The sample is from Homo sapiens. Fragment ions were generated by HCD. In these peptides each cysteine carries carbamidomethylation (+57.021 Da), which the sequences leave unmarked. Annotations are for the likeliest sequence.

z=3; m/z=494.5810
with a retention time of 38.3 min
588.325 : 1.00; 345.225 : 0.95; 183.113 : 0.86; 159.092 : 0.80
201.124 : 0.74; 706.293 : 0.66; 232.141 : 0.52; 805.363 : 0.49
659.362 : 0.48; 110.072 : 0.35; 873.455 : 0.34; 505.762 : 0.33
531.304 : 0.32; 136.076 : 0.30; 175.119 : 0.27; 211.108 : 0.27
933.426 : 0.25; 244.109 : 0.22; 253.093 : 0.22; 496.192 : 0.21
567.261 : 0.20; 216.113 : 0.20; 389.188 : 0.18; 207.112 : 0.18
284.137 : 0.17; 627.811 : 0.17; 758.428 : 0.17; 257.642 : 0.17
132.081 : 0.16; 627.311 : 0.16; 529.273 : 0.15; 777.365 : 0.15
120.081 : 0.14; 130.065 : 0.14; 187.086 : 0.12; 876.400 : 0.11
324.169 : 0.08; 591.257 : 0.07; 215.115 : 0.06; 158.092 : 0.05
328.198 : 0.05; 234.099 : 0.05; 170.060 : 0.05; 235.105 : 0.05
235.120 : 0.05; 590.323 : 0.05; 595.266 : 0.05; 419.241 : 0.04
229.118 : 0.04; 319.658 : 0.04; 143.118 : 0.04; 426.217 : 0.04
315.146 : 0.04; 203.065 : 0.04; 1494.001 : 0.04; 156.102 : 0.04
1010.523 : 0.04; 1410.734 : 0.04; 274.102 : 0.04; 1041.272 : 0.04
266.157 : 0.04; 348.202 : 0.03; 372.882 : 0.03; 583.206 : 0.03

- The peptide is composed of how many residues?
  Its length is 13 residues.

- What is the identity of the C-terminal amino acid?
  The residue is arginine (R).

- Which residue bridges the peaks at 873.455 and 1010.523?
  Spacing 137.068 -> histidine (H), residue mass 137.059.

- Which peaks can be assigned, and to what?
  {"175.12": "y_1 +R", "232.14": "y_2 +G", "345.23": "y_3 +L", "531.30": "y_4 +W", "266.16": "y_4^2+", "588.33": "y_5 +G", "659.36": "y_6 +A", "758.43": "y_7 +V", "873.46": "y_8 +D", "1010.52": "y_9 +H", "505.76": "y_9^2+", "627.31": "y_11^2+ +GW", "229.12": "b_2 +EV", "158.09": "y_1-17", "215.12": "y_2-17", "328.20": "y_3-17", "257.64": "y_4-17^2+", "211.11": "b_2-18", "706.29": "b_6-18", "805.36": "b_7-18", "876.40": "b_8-18", "933.43": "b_9-18", "201.12": "a_2", "216.11": "int(GW-28)", "244.11": "int(GW)", "253.09": "int(HD)", "315.15": "int(AGW)", "496.19": "int(GWHD)", "110.07": "H immonium", "159.09": "W immonium", "627.81": "y_11^2+ isotope"}

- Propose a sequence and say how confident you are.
  EVGWHDVAGWLGR [99%]